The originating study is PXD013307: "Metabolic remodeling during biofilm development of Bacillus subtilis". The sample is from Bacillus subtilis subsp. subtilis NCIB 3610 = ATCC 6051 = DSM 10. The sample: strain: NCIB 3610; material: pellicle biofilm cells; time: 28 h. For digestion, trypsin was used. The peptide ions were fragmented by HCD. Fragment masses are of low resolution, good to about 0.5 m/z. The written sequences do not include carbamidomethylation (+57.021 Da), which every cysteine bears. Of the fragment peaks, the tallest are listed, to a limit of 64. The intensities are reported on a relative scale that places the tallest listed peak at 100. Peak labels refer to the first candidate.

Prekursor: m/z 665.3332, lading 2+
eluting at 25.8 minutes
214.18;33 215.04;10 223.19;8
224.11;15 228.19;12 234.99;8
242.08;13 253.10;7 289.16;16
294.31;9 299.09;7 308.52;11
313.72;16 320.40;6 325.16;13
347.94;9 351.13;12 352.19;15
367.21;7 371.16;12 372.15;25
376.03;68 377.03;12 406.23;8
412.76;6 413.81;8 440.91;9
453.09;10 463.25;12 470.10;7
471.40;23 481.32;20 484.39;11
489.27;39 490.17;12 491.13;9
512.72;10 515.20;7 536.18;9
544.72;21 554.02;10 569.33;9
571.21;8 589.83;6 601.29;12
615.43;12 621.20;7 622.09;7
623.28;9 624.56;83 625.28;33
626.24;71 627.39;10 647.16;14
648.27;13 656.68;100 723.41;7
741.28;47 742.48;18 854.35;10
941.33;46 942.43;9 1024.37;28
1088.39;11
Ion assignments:
* 214.18 = a2
* 224.11 = b2-H2O
* 242.08 = b2
* 289.16 = y3
* 313.72 = y6++
* 371.16 = b3-H2O or y7++
* 372.15 = b3-NH3
* 376.03 = y4
* 377.03 = y4 13C
* 471.40 = y9++
* 489.27 = y5
* 490.17 = y5 13C
* 544.72 = y10++
* 571.21 = b5-H2O
* 601.29 = y11++
* 626.24 = y6
* 627.39 = y6 13C
* 656.68 = prec-H2O++
* 723.41 = y7-H2O
* 741.28 = y7
* 854.35 = y8
* 941.33 = y9
* 942.43 = y9 13C
* 1024.37 = b9-NH3
* 1088.39 = y10
Hits:
  QLM[+15.9949]SLDHISGGR (confidence 99%)
PTMs: oxidation on M3; Formula: C54H92N18O19S; Calculated monoisotopic mass: 1328.6507 Da; Share of listed intensity explained: 58%; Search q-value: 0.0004; Protein: N-acetyl-S-alkylcysteine sulfoxide monooxygenase (cmoJ, O34974); Protein positions: 109-120; Stretches of unproven order: G10-R12